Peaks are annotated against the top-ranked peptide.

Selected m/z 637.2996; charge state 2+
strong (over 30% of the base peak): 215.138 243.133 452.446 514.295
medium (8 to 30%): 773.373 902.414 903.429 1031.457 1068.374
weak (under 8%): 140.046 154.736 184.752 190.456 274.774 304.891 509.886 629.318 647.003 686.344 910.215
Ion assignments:
| m/z | ion |
|---|---|
| 215.14 | a2 |
| 243.13 | b2 |
| 514.30 | y4 |
| 629.32 | y5 |
| 686.34 | y6 |
| 773.37 | y7 |
| 902.41 | y8 |
| 1031.46 | y9 |
Proposed peptide: LEEESGDPELR, probability 99%
Modifications: none
Error: +1.0 ppm
Share of listed intensity explained: 73%
Bonds covered: 6 of 10
Observed mass: 1272.585 Da
Stretches of unproven order: L1-E2, P8-R11

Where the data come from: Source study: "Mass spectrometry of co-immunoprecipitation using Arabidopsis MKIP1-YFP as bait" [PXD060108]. The sample is from Arabidopsis thaliana. The sample: strain: Col-0; extract: anti-YFP co-immunoprecipitate. The proteins underwent trypsin digestion. Spectra were acquired on Q Exactive. Where isotope peaks gave a fragment's charge, it was converted to its singly charged m/z.